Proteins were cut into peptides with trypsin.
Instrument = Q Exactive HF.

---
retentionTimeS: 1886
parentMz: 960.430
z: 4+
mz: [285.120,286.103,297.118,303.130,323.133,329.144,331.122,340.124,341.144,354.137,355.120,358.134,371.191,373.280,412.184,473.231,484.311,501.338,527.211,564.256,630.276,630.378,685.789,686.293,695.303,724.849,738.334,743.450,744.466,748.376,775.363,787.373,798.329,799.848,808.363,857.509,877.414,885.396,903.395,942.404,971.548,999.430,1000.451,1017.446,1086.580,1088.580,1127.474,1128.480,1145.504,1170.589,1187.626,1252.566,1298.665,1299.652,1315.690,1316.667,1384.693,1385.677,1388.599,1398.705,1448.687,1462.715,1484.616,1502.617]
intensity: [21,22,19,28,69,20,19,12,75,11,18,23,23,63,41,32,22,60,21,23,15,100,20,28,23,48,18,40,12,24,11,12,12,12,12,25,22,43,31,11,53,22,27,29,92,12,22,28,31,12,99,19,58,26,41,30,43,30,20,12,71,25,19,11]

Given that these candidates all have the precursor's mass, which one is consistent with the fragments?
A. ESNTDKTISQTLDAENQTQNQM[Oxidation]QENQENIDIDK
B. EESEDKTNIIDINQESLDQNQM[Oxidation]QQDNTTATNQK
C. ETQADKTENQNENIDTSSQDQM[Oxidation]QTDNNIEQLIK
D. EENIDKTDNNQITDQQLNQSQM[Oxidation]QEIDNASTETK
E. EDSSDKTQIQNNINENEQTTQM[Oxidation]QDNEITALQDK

Chosen: C (ETQADKTENQNENIDTSSQDQM[Oxidation]QTDNNIEQLIK). A count of matched b and y ions gives 1 for A, 0 for B, 16 for C, 1 for D and 2 for E.

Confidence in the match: 99%
Labelled peaks: 373.280: y3, 501.338: y4, 630.378: y5, 857.509: y7, 971.548: y8, 1086.580: y9, 1187.626: y10, 1315.690: y11, 1462.715: y12, 903.395: b8, 1017.446: b9, 1145.504: b10, 630.276: b11++, 1388.599: b12, 1502.617: b13, 808.363: b14++, 484.311: y4-NH3, 1170.589: y10-NH3, 1298.665: y11-NH3, 787.373: y13-NH3++, 341.144: b3-H2O, 412.184: b4-H2O, 527.211: b5-H2O, 885.396: b8-H2O, 999.430: b9-H2O, 1128.480: b10-NH3, 564.256: b10-H2O++, 685.789: b12-H2O++, 686.293: b12-NH3++, 1484.616: b13-H2O, 799.848: b14-NH3++, 285.120: int. SSQ-H2O, 303.130: int. SSQ, 331.122: int. SQD, 340.124: int. NEN-H2O, 358.134: int. NEN, 371.191: int. IEQ, 473.231: int. KTEN